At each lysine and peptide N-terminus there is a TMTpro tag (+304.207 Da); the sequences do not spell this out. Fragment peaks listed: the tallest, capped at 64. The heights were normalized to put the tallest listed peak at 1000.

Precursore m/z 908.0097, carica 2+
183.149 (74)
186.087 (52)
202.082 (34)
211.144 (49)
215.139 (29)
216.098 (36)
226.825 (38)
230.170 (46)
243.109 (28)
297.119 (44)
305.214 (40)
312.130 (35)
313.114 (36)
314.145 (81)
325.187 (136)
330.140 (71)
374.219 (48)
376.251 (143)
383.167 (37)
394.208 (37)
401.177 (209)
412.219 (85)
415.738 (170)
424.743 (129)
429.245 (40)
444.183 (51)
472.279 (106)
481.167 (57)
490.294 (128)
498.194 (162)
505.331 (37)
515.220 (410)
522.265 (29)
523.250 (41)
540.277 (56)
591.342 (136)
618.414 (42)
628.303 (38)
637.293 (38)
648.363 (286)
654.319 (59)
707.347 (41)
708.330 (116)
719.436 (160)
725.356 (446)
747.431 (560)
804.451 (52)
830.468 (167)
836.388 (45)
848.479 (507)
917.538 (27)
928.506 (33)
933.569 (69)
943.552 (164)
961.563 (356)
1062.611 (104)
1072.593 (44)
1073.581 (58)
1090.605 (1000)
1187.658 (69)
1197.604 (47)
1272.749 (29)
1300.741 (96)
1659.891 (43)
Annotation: 928.506 (y5), 522.265 (y6(2+) +D), 1197.604 (y8 +GP), 505.331 (b2 +SL), 618.414 (b3 +I), 1073.581 (b8), 305.214 (cleaved tag)
Hits:
* SLIGPDGEQYK [high, 90%]
Mass error: -1.2 ppm; Explained intensity: 4%; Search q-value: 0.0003; Neutral mass: 1814.005 Da

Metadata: Peptides were generated by digestion with trypsin. Instrument for these spectra: Orbitrap Fusion Lumos.